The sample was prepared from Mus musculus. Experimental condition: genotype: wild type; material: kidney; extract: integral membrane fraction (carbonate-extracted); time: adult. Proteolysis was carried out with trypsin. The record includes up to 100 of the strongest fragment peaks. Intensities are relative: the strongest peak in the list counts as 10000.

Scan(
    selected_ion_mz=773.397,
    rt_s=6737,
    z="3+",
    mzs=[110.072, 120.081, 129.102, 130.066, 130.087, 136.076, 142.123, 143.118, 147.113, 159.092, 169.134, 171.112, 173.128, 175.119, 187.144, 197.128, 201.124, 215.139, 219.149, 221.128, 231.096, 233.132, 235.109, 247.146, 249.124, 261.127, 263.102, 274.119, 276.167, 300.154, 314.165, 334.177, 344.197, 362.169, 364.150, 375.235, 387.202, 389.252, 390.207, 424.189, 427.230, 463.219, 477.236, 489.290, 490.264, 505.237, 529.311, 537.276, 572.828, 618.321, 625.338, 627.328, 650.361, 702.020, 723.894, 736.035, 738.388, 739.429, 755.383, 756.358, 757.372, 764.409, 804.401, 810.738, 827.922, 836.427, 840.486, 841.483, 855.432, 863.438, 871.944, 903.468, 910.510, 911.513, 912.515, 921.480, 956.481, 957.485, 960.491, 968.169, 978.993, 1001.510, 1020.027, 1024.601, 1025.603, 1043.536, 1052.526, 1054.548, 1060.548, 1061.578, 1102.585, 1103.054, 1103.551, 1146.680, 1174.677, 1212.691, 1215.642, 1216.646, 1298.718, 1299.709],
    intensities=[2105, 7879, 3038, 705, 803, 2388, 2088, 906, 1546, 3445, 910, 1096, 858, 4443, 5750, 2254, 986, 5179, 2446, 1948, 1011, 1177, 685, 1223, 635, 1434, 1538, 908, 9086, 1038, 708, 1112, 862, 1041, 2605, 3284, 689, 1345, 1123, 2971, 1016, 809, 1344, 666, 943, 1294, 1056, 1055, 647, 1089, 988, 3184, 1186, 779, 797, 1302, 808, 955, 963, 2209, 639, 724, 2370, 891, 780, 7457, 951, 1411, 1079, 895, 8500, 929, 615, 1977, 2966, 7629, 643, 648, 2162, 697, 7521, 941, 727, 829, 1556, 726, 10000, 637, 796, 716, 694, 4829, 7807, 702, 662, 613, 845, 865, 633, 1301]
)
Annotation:
110.072: imm. H
120.081: imm. F
143.118: internal VA-CO
171.112: internal VA
173.128: internal TV-CO
175.119: y1
187.144: a2
197.128: b2-H2O
201.124: internal TV
215.139: b2
221.128: internal TF-CO
235.109: internal FD-CO
249.124: internal TF
263.102: internal FD
314.165: y5++
344.197: b3-H2O
362.169: internal FDV
364.150: internal TFD
375.235: y3
463.219: internal TFDV
477.236: b4
490.264: y4
627.328: y5
702.020: y18+++
756.358: y6
827.922: y14-NH3++
836.427: y14++
855.432: y7
863.438: y15-NH3++
871.944: y15++
921.480: y16++
956.481: y8
957.485: y8 iso1
978.993: y17++
1052.526: y18++
1103.054: y19++
1103.551: y9
1215.642: b11
1216.646: b11 iso1
Top hit: ITFDVAPSRLDFTVEHDSLR (very high)
Backbone bonds with an ion: 14 of 19
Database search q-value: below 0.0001
Protein: BOS complex subunit NOMO1 (Nomo1, Q6GQT9)
Observed mass: 2317.169 Da
Order not shown by the fragments: P7-D11, S18-L19